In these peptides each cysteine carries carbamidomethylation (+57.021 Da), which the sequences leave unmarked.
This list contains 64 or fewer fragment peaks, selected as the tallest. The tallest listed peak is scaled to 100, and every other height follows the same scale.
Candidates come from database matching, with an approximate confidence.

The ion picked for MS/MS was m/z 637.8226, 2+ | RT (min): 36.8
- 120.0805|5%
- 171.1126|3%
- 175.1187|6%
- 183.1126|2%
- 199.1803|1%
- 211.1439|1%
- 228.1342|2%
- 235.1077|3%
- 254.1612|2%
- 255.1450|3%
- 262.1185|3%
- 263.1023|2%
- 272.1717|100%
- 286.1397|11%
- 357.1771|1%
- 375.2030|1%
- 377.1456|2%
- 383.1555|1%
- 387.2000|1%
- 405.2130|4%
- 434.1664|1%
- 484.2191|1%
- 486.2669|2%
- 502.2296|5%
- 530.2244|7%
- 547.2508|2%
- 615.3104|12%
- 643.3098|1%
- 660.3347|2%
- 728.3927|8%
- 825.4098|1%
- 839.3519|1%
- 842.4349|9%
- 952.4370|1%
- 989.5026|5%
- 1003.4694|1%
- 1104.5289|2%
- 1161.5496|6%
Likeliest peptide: LGDFNLEVDPR
P(correct): 99%
Monoisotopic mass: 1273.6303 Da
Matched intensity: 92%
Cleavages seen: 10 of 10
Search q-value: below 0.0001
Neutral mass: 1273.631 Da
Residues the ladder does not order: none
Assigned peaks:
y1: 175.1187
y2: 272.1717
y3: 387.2000
y4: 486.2669
y5: 615.3104
y6: 728.3927
y7: 842.4349
y8: 989.5026
y9: 1104.5289
y10: 1161.5496
b2: 171.1126
b3: 286.1397
b5: 547.2508
b6: 660.3347
b9: 1003.4694
y2-H2O: 254.1612
y2-NH3: 255.1450
y7-NH3: 825.4098
b5-NH3: 530.2244
b6-NH3: 643.3098
int NL: 228.1342
int DF-CO: 235.1077
int FN: 262.1185
int DF: 263.1023
int NLE: 357.1771
int FNL: 375.2030
int DFN: 377.1456
int GDFN: 434.1664
Imm-F: 120.0805

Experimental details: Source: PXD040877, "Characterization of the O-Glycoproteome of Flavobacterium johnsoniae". The biological source of the sample is Flavobacterium johnsoniae UW101. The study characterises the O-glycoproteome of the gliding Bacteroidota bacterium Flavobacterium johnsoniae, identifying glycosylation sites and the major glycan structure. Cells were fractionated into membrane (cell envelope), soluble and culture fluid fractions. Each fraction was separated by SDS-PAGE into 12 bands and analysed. The protease here was trypsin. Instrument = Orbitrap Fusion Lumos.